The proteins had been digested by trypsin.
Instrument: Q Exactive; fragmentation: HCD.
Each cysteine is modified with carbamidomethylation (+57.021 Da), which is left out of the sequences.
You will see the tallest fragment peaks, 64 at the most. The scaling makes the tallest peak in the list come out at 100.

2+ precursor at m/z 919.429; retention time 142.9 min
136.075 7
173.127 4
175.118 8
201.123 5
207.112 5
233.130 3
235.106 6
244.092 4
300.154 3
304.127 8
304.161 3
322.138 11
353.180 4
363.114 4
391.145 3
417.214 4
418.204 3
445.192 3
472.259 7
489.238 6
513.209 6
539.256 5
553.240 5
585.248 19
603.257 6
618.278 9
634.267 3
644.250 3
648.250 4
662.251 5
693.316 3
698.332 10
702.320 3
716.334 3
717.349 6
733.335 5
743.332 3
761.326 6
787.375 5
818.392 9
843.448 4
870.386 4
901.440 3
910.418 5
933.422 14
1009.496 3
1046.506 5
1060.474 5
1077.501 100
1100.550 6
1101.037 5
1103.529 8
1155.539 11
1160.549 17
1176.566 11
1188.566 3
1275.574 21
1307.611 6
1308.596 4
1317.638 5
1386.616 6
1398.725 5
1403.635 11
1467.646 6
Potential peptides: {"AYSLQDGGLDTVEANER": "almost certain"}
Elemental formula: C76H120N22O31
Calculated monoisotopic mass: 1836.8490 Da
Share of listed intensity explained: 38%
Bond coverage: 15 of 16
Assignments:
136.075 7 imm Y
173.127 4 ?
175.118 8 y1
201.123 5 ?
207.112 5 a2
233.130 3 ?
235.106 6 b2
244.092 4 ?
300.154 3 int(VEA)
304.127 8 b3-H2O
304.161 3 y2
322.138 11 b3
353.180 4 ?
363.114 4 ?
391.145 3 ?
417.214 4 b4-H2O
418.204 3 y3
445.192 3 int(DTVE)
472.259 7 ?
489.238 6 y4
513.209 6 ?
539.256 5 ?
553.240 5 ?
585.248 19 ?
603.257 6 ?
618.278 9 y5
634.267 3 ?
644.250 3 ?
648.250 4 ?
662.251 5 ?
693.316 3 y13-H2O++
698.332 10 ?
702.320 3 y13++
716.334 3 ?
717.349 6 y6
733.335 5 ?
743.332 3 ?
761.326 6 ?
787.375 5 ?
818.392 9 y7
843.448 4 ?
870.386 4 ?
901.440 3 ?
910.418 5 parent-H2O++
933.422 14 y8
1009.496 3 ?
1046.506 5 y9
1060.474 5 ?
1077.501 100 ?
1100.550 6 ?
1101.037 5 ?
1103.529 8 y10
1155.539 11 ?
1160.549 17 y11
1176.566 11 ?
1188.566 3 ?
1275.574 21 y12
1307.611 6 ?
1308.596 4 ?
1317.638 5 ?
1386.616 6 y13-NH3
1398.725 5 ?
1403.635 11 y13
1467.646 6 ?